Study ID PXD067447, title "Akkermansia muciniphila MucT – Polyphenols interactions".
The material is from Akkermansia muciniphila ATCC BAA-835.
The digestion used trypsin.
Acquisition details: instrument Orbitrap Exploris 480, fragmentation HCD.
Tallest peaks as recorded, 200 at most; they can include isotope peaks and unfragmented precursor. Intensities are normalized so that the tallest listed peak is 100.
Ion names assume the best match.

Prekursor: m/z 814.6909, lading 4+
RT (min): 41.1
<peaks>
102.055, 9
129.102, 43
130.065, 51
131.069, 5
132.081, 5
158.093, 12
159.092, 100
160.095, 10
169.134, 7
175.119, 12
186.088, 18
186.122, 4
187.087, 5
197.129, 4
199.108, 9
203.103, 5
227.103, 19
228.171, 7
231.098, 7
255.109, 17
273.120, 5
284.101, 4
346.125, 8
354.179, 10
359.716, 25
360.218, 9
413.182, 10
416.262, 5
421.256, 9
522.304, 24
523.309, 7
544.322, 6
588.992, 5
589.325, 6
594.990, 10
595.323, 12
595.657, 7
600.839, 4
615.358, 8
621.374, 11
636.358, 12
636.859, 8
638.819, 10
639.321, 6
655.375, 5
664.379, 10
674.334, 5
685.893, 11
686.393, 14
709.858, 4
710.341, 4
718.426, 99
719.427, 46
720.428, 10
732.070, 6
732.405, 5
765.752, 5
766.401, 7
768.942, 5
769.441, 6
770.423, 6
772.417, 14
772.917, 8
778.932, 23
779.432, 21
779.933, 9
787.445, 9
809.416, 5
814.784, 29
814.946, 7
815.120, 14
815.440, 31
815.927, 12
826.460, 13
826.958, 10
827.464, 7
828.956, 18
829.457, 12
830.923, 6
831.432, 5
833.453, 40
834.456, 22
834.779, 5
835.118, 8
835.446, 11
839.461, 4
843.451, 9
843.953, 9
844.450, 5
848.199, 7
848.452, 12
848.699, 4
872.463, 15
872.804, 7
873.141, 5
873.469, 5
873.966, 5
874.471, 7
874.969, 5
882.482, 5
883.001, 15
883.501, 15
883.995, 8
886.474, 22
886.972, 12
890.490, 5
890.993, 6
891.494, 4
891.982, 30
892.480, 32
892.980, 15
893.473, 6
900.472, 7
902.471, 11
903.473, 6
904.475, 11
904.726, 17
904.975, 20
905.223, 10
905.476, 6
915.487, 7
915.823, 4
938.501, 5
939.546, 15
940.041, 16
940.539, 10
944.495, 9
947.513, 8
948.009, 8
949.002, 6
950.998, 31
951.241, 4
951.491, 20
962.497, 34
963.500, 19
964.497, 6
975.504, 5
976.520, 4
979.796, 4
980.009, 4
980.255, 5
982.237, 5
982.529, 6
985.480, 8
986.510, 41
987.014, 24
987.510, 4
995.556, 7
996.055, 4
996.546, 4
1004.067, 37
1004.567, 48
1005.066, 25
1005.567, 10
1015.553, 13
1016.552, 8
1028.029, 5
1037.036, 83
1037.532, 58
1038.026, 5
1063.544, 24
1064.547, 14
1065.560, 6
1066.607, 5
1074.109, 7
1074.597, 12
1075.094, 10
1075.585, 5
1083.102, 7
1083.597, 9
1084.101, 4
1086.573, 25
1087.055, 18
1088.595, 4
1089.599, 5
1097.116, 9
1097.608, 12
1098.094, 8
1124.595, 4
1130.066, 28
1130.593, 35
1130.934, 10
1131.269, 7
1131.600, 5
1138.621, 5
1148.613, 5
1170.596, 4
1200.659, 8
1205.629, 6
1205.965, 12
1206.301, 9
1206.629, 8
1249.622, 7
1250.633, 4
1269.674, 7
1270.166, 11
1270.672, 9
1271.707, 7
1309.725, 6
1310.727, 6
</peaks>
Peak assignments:
175.119 → y_1 +R
421.256 → y_3 +FV
522.304 → y_4 +T
621.374 → y_5 +V
718.426 → y_6 +P
359.716 → y_6 2+
833.453 → y_7 +D
962.497 → y_8 +E
1063.544 → y_9 +T
1249.622 → y_10 +W
228.171 → b_2 +VK
1309.725 → b_11
768.942 → b_13 2+ +KV
826.460 → b_14 2+ +D
883.001 → b_15 2+ +I
939.546 → b_16 2+ +L
1004.067 → b_17 2+ +E
1097.116 → b_18 2+ +W
1269.674 → b_21 2+ +TED
158.093 → y_1-NH3
1087.055 → y_18-NH3 2+
995.556 → b_17-NH3 2+
1088.595 → b_18-NH3 2+
1138.621 → b_19-H2O 2+
346.125 → int. TED
102.055 → imm. E
159.092 → imm. W
160.095 → imm. W 13C
360.218 → y_6 2+ 13C
523.309 → y_4 13C
719.427 → y_6 13C
720.428 → y_6 13C2
769.441 → b_13 2+ 13C
826.958 → b_14 2+ 13C
827.464 → b_14 2+ 13C2
834.456 → y_7 13C
883.501 → b_15 2+ 13C
883.995 → b_15 2+ 13C2
940.041 → b_16 2+ 13C
940.539 → b_16 2+ 13C2
963.500 → y_8 13C
964.497 → y_8 13C2
996.055 → b_17-NH3 2+ 13C
1004.567 → b_17 2+ 13C
1005.066 → b_17 2+ 13C2
1005.567 → b_17 2+ 13C3
1064.547 → y_9 13C
1250.633 → y_10 13C
1270.166 → b_21 2+ 13C
1270.672 → b_21 2+ 13C2
1310.727 → b_11 13C
First choice: VKNIVRELNNEKVDILEWTEDPVTFVR, 99%
Precursor mass error: +1.4 ppm
Bond coverage: 15 of 26
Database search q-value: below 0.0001
From protein: Transcription termination/antitermination protein NusA (nusA, B2UQQ4)
Species: Akkermansia muciniphila
Measured neutral mass: 3254.734 Da
Residues whose order the peaks leave open: V1-K2, N3-E11, K12-V13, F25-V26